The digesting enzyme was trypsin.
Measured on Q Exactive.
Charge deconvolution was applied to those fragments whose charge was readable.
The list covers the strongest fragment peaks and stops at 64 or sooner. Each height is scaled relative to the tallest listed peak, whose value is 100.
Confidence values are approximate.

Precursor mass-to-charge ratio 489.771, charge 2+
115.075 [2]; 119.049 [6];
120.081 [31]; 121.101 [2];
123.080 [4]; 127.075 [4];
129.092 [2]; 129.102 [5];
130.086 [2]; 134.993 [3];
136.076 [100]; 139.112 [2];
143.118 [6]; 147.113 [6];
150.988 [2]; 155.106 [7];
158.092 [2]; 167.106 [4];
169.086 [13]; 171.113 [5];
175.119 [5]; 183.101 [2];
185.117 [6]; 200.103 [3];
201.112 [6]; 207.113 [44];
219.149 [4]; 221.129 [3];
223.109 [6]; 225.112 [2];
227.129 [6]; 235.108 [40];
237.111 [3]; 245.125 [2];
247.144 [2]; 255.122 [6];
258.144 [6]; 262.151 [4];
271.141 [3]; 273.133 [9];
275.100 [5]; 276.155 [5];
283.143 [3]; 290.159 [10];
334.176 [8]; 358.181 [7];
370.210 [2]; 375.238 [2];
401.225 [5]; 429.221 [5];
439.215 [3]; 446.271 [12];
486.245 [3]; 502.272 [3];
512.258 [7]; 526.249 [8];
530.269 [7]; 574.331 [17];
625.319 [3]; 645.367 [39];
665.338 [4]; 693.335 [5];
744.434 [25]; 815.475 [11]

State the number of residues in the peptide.
Number of residues: 9.

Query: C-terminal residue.
Arginine, written R.

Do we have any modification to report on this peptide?
No reportable modification.

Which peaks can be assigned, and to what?
136.076: Imm-Y; 143.118: int AV-28; 158.092: y1-17; 171.113: int AV; 175.119: y1; 200.103: int AQ; 207.113: a2; 235.108: b2; 245.125: y2-17; 262.151: y2; 271.141: int AQA; 334.176: b3; 370.210: int AVAQ; 375.238: y3; 446.271: y4; 574.331: y5; 645.367: y6; 744.434: y7; 815.475: y8

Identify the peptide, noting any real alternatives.
* YAVAQALSR (0.99)

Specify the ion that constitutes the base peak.
mz=136.076; ion=Imm-Y; description=the immonium ion of tyrosine